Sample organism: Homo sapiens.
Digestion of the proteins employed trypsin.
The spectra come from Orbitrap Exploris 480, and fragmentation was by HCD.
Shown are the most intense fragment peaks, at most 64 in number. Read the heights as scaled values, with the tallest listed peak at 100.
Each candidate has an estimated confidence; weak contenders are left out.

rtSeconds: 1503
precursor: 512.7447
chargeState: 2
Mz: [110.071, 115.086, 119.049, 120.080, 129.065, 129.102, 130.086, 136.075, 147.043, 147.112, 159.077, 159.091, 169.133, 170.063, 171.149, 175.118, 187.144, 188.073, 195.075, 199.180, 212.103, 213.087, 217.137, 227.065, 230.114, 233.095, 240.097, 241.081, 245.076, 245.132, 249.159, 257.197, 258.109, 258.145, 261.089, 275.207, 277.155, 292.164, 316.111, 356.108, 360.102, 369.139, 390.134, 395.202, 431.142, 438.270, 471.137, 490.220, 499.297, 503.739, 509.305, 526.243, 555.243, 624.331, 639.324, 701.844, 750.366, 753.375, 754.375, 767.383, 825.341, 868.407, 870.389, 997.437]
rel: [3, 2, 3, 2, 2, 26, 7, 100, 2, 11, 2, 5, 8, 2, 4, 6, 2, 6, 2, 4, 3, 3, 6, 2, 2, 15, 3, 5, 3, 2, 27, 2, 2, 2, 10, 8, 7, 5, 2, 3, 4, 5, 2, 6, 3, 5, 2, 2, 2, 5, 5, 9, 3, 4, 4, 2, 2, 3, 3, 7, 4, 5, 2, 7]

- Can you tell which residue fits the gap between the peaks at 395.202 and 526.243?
  The peaks are 131.041 apart, matching methionine (M) with residue mass 131.040.

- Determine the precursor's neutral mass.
  1023.475 Da, calculated as (m/z − 1.00728) × 2.

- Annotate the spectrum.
  175.118 y1 +R
395.202 y3 +GY
526.243 y4 +M
639.324 y5 +L
767.383 y6 +Q
258.109 b2 +QE
240.097 b2-H2O
241.081 b2-NH3
369.139 b3-NH3
230.114 a2
503.739 prec-H2O++
136.075 imm. Y

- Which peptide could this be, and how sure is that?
  * QEQLMGYR, very strong
Another precursor seems to contribute: YLMEEDEDAYKK (3+, m/z 511.90): y1 147.112, y2 275.207, b2 277.155, y3 438.270, y4 509.305, y5 624.331, y6 753.375, y7 868.407, y8 997.437